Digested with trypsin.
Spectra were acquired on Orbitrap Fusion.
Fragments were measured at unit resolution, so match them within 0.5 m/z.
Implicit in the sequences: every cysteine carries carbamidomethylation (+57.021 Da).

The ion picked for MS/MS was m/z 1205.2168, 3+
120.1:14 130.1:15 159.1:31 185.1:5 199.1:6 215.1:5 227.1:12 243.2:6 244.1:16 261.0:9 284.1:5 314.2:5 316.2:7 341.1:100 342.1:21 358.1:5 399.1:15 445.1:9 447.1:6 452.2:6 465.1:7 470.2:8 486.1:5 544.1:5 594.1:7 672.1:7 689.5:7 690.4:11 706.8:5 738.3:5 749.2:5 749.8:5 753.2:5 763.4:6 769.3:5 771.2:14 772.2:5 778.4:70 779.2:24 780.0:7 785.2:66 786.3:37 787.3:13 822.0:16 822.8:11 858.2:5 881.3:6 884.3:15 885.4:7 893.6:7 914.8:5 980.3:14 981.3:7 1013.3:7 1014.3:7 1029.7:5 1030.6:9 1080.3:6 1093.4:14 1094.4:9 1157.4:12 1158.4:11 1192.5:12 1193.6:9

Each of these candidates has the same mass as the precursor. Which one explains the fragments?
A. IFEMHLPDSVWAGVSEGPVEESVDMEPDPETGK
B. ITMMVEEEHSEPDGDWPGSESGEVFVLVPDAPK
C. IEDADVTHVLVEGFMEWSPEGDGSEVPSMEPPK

IEDADVTHVLVEGFMEWSPEGDGSEVPSMEPPK, listed as C.

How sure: 99%
Fragment assignments: Imm-F (120.1) | Imm-W (159.1) | a2 (215.1) | b2 (243.2) | y2 (244.1) | y3 (341.1) | b3 (358.1) | y4-H2O (452.2) | y4 (470.2) | b5 (544.1) | b14++ (763.4) | y15++ (778.4) | y7 (785.2) | y7 iso1 (786.3) | y16++ (822.0) | b8 (881.3) | y8 (884.3) | y8 iso1 (885.4) | b16++ (893.6) | y17++ (914.8) | b9 (980.3) | b9 iso1 (981.3) | y9 (1013.3) | b10 (1093.4) | b10 iso1 (1094.4) | y11 (1157.4) | y11 iso1 (1158.4) | b11 (1192.5) | b11 iso1 (1193.6)